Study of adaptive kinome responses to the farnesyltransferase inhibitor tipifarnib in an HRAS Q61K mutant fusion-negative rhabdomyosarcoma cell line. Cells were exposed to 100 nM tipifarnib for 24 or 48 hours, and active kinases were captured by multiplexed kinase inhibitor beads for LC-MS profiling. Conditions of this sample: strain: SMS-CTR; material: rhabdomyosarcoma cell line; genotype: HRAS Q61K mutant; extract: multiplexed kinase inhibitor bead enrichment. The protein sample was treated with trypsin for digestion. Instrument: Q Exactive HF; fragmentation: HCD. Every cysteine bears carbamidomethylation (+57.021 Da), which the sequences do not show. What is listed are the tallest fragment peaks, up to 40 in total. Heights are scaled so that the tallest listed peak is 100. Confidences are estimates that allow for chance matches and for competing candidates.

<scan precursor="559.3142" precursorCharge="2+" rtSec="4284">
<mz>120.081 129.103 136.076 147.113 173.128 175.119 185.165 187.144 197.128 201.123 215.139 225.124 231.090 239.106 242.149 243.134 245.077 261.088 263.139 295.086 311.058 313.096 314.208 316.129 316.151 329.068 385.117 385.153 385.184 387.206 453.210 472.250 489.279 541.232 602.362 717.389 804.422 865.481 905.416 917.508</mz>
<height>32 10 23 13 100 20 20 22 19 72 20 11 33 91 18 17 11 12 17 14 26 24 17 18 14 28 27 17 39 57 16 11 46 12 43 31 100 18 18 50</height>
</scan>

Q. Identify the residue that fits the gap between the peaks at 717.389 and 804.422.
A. Delta = 87.033; match: serine (S) (residue mass 87.032).

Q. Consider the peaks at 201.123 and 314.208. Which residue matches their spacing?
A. With a residue mass of 113.084, leucine or isoleucine (L/I) matches the gap of 113.085.

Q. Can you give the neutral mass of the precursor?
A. A neutral mass of 1116.614 Da follows from (m/z − 1.00728) × 2.

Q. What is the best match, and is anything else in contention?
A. SLLSDIGSGIR
Confidence: 99%
Lower-ranked matches: nothing close

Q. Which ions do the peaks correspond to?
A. [(804.42, "y8"), (173.13, "a2"), (201.12, "b2"), (917.51, "y9"), (489.28, "y5"), (602.36, "y6"), (717.39, "y7"), (175.12, "y1"), (314.21, "b3"), (316.15, "LSD internal"), (472.25, "y5-NH3")]

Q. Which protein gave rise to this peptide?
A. Inhibitor of nuclear factor kappa-B kinase subunit alpha (CHUK, O15111), residues 123 to 133.

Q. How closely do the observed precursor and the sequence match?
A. Referenced to the computed m/z of 559.3142, the error is 0.0 ppm.

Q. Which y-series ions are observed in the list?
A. y1, y5, y6, y7, y8 and y9.